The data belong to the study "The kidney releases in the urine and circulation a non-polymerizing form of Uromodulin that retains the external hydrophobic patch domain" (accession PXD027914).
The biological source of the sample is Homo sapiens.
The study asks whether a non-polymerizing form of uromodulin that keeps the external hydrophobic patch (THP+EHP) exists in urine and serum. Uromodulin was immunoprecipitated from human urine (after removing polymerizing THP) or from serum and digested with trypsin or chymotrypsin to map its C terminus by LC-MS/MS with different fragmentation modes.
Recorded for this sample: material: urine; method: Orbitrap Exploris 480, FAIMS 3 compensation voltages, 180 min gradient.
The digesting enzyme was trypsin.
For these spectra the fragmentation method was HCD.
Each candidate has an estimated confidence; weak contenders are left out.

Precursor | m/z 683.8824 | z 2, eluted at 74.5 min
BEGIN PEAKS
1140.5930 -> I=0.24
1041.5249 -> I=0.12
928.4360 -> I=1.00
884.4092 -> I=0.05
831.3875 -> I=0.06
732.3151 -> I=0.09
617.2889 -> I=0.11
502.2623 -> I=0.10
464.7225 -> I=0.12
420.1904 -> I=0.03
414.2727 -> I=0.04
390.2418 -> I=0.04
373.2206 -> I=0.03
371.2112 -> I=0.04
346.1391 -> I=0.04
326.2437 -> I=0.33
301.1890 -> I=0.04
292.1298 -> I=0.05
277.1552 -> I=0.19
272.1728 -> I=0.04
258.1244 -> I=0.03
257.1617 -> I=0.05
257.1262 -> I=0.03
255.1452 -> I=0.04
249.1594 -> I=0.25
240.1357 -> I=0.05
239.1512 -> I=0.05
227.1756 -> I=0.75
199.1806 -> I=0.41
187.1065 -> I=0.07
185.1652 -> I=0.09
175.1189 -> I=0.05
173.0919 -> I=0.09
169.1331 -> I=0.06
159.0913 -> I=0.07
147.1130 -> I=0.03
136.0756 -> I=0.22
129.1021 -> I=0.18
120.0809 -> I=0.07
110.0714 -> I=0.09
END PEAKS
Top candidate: IIVIPVDDETPR
Match probability: 0.99
Mods: none
Calculated mass: 1365.7504 Da
Error: -0.1 ppm
Explained intensity: 64%
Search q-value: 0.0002
Protein match: FRAS1-related extracellular matrix protein 2 (FREM2, Q5SZK8)
Residues: 1294-1305
Cleavage: one end was not made by the enzyme
Residues the ladder does not order: none
Identified fragments: 928.4360: y8 | 227.1756: b2 | 199.1806: a2 | 326.2437: b3 | 1140.5930: y10 | 1041.5249: y9 | 464.7225: y8++ | 617.2889: y5 | 502.2623: y4 | 732.3151: y6 | 831.3875: y7 | 175.1189: y1 | 255.1452: y2-NH3 | 272.1728: y2 | 373.2206: y3